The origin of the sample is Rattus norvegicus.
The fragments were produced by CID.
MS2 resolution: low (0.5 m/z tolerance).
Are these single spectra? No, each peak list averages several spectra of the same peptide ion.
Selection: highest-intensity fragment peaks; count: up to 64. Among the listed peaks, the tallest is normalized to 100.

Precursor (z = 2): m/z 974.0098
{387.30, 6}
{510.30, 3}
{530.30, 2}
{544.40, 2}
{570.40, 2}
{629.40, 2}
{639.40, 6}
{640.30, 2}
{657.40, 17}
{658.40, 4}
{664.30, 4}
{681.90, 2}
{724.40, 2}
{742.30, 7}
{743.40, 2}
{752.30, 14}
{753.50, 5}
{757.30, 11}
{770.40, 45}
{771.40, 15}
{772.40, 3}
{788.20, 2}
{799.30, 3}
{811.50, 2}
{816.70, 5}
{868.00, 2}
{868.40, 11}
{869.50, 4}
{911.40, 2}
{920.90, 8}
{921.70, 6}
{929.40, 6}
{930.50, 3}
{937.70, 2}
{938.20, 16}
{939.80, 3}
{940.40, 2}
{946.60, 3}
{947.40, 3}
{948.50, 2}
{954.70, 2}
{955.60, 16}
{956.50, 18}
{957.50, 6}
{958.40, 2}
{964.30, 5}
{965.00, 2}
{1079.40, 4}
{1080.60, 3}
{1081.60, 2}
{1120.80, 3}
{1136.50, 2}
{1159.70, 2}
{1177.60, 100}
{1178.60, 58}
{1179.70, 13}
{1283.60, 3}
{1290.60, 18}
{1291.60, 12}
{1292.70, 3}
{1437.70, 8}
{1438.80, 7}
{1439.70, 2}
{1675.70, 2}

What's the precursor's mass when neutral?
1946.005 Da, where the mass equals 2 times (m/z − 1.00728).

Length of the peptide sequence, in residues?
Peptide length = 18 residues.

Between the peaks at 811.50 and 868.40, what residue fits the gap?
Gap: 56.90 | Match: glycine (G) | Residue mass: 57.02

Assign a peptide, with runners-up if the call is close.
LSDGHFIPVLGFGTYAPR, probability 99%

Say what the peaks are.
1177.60,y11
1178.60,y11 isotope
770.40,b7
1290.60,y12
657.40,b6
771.40,b7 isotope
752.30,b7-H2O
1291.60,y12 isotope
868.40,y8
1437.70,y13
742.30,a7
1438.80,y13 isotope
639.40,b6-H2O
816.70,y15++
869.50,y8 isotope
664.30,y6
658.40,b6 isotope
1079.40,b10
510.30,b5
1283.60,b12
811.50,y7
640.30,b6-H2O isotope
1136.50,b11

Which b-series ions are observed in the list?
b5, b6, b7, b10, b11 and b12.

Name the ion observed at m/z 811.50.
Ion y7 is the peak at m/z 811.50: the last 7 residues (FGTYAPR), charge 1+.